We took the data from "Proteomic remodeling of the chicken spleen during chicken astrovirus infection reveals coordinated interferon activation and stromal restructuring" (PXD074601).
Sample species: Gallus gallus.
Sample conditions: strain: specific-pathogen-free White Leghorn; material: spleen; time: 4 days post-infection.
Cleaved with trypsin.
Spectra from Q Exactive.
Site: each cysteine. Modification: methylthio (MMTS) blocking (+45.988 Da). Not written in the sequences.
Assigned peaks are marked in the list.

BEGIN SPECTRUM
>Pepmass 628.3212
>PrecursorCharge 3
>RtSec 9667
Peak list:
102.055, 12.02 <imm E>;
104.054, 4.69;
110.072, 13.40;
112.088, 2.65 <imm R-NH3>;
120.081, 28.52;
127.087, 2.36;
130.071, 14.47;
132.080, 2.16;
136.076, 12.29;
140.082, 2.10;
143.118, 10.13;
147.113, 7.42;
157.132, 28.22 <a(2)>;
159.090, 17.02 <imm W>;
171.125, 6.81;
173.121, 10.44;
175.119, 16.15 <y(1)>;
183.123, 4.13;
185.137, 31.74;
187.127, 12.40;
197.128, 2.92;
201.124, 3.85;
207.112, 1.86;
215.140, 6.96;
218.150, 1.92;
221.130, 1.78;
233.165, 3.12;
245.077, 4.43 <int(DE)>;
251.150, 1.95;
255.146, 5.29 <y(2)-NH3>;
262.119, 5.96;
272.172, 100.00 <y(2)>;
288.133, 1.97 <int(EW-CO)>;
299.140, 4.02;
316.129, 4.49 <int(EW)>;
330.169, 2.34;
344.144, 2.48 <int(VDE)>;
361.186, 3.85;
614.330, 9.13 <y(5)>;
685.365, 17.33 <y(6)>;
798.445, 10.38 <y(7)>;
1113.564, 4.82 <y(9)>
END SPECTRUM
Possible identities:
1. ALVDELEWEIAQVDPR [good]
PTMs: none
Molecular formula: C84H131N21O28
Share of listed intensity explained: 54%
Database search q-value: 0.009
Protein: Canopy FGF signaling regulator 2 (CNPY2, A0A8V1A106)
Protein positions: 43-58
Neutral mass: 1881.942 Da